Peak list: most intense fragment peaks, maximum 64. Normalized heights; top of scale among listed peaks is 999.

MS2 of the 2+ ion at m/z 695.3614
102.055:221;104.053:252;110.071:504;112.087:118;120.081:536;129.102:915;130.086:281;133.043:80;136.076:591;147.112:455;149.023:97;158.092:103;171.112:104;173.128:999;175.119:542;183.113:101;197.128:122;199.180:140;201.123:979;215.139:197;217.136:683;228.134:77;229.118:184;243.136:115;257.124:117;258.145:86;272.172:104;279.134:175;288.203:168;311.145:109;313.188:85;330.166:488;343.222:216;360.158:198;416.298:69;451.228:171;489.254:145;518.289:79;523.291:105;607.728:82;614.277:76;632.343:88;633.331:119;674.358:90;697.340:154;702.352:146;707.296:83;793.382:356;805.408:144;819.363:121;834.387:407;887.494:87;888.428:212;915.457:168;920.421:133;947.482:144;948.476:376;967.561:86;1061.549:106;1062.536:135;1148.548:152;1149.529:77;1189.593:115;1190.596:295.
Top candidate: SIEIIC[+57.0215]QENRK, 99%
Monoisotopic mass: 1388.7082 Da
Precursor mass error: +0.0 ppm
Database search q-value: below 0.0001
Protein match: Microtubule-associated protein RP/EB family member 1 (G4VQH7)
Protein positions: 237-247
Organism: Schistosoma mansoni
Residues the ladder does not order: S1-I2, Q7-R10
Fragment assignments:
147.11	y1
674.36	y5
834.39	y6
1189.59	y9
201.12	b2
330.17	b3
129.10	y1-H2O
130.09	y1-NH3
183.11	b2-H2O
173.13	a2
102.06	imm. E
112.09	imm. R-NH3
133.04	imm. C(cam)

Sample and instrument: The biological source of the sample is Schistosoma mansoni. Sample conditions: material: male head; time: adult, 45 days after mouse infection; sex: male. Protein cleavage by trypsin.